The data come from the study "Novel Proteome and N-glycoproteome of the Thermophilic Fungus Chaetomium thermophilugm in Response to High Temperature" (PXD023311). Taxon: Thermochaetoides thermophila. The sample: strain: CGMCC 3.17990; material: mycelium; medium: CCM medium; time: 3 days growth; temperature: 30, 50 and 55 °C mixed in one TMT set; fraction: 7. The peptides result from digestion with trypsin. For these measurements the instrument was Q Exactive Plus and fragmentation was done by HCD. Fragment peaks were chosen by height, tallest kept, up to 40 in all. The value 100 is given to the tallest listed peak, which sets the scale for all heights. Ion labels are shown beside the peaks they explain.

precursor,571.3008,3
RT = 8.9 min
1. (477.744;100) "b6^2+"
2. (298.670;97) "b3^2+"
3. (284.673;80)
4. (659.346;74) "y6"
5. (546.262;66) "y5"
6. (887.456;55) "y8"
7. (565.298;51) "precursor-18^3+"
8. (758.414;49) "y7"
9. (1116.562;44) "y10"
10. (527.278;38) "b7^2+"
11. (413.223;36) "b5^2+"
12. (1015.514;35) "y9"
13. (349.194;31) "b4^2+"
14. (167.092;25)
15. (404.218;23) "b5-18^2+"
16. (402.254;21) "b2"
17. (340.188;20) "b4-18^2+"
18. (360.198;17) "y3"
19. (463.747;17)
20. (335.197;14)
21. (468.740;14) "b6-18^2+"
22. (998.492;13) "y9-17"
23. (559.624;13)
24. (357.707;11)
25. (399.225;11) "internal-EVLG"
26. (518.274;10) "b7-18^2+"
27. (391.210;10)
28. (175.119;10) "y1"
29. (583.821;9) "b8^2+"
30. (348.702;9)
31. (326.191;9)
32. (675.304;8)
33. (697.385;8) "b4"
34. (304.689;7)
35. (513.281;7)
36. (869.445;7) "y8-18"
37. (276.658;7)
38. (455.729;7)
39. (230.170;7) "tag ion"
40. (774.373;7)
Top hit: [TMT6plex]-ATH[Carbamidomethyl]TQEVLGEQGR
ID confidence: good
Mods: a TMT 6/10/11-plex tag on the N-terminus and carbamidomethylation on H3 | Calculated mass: 1710.8852 Da | Share of listed intensity explained: 79% | Protein: 40S ribosomal protein S3 (CTHT_0026360, G0S6I7) | Location: 55-67 | Protein's organism: Chaetomium thermophilum | Neutral mass: 1710.881 Da